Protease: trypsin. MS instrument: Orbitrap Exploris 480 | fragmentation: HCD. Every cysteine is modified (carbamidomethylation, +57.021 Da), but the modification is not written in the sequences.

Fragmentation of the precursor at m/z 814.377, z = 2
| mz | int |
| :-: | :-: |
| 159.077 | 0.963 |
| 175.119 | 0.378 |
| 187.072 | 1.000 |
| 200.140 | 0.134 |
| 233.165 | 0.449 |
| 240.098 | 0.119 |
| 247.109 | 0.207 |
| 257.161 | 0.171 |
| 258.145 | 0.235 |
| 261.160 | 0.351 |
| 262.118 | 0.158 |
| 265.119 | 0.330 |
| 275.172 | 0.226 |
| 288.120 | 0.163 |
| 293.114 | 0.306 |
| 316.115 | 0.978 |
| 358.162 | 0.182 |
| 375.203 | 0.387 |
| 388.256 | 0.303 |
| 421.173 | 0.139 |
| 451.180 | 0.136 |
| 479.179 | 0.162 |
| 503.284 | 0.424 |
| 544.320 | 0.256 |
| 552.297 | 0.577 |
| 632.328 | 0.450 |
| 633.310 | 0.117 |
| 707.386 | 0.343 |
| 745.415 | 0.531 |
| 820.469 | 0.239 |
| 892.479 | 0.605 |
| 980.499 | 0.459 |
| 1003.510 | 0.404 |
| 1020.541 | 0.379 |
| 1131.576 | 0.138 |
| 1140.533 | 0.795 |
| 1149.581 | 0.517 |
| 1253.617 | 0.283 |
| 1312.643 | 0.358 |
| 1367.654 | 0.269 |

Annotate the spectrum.
275.172 -> y2 +QK; 388.256 -> y3 +L; 503.284 -> y4 +D; 632.328 -> y5 +E; 745.415 -> y6 +L; 892.479 -> y7 +F; 1020.541 -> y8 +Q; 1149.581 -> y9 +E; 1312.643 -> y10 +Y; 187.072 -> b2 +N(deam)A; 316.115 -> b3 +E; 479.179 -> b4 +Y; 257.161 -> y2-18; 258.145 -> y2-17; 1003.510 -> y8-17; 1131.576 -> y9-18; 159.077 -> a2; 288.120 -> a3; 233.165 -> int FL-28; 261.160 -> int FL; 265.119 -> int EY-28; 293.114 -> int EY; 358.162 -> int LED; 421.173 -> int YEQ

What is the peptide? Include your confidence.
1. N(deam)AEYEQFLEDLQK 0.98

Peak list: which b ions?
b2, b3 and b4.